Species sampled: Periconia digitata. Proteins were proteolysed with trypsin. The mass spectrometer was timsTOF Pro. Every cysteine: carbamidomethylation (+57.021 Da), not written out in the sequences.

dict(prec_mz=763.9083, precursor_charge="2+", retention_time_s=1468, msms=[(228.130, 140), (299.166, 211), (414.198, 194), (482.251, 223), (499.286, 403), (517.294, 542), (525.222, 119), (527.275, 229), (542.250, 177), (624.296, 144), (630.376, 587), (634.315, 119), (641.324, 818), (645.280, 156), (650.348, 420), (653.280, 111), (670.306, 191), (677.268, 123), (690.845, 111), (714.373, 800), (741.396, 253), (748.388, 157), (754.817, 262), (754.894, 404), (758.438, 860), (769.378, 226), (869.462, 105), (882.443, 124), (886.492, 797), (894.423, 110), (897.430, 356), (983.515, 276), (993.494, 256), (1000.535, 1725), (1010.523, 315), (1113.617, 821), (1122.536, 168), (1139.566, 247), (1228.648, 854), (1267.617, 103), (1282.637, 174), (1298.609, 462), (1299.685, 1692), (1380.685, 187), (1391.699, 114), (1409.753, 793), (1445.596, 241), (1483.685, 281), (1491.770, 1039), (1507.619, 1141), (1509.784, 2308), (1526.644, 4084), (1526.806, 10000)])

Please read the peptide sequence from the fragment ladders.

The precursor at m/z 763.9083 with charge 2+ has a neutral mass of 1525.802 Da.

Reading from the C-terminal end, the y series starts at water plus a proton (19.018):
y? 517.294: +498.276 = a gap, left open
y? 630.376: +113.082 = L/I
y? 758.438: +128.062 = Q
y? 886.492: +128.054 = Q
y? 1000.535: +114.043 = N
y? 1113.617: +113.082 = L/I
y? 1228.648: +115.031 = D
y? 1299.685: +71.037 = A
Beyond the last y ion, up to the whole peptide (MH+): 227.12 = a gap, perhaps A + R, or L/I + N, or Q + V

Start at 1.007 (a proton) and follow the b series from the N-terminus:
b2 228.130: +227.123 = a gap, perhaps A + R, or L/I + N, or Q + V
b3 299.166: +71.036 = A
b4 414.198: +115.032 = D
b5 527.275: +113.077 = L/I
b6 641.324: +114.049 = N
b7 769.378: +128.054 = Q
b8 897.430: +128.052 = Q
b9 1010.523: +113.093 = L/I
b10 1139.566: +129.043 = E
b11 1267.617: +128.051 = Q
b12 1380.685: +113.068 = L/I
Whole peptide (MH+, less water) minus the last b ion: 128.11 = K

Reading, N- to C-terminus: <227.123>ADLNQQLEQLK (unresolved stretches are given as masses). Each L may be isoleucine.

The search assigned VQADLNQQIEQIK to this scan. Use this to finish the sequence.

227.123: VQ, 227.127 by calculation
Peptide mass: 1525.810 Da (calculated).

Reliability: near certain, 99%
Identified fragments: 517.294: y4 | 630.376: y5 | 758.438: y6 | 886.492: y7 | 1000.535: y8 | 1113.617: y9 | 1228.648: y10 | 1299.685: y11 | 650.348: y11 2+ | 714.373: y12 2+ | 228.130: b2 | 299.166: b3 | 414.198: b4 | 527.275: b5 | 641.324: b6 | 769.378: b7 | 897.430: b8 | 1010.523: b9 | 1139.566: b10 | 1267.617: b11 | 1380.685: b12 | 499.286: y4-H2O | 741.396: y6-NH3 | 869.462: y7-NH3 | 983.515: y8-NH3 | 1282.637: y11-NH3 | 1409.753: y12-H2O | 624.296: b6-NH3 | 993.494: b9-NH3 | 1122.536: b10-NH3 | 754.894: p-H2O 2+ | 1526.806: p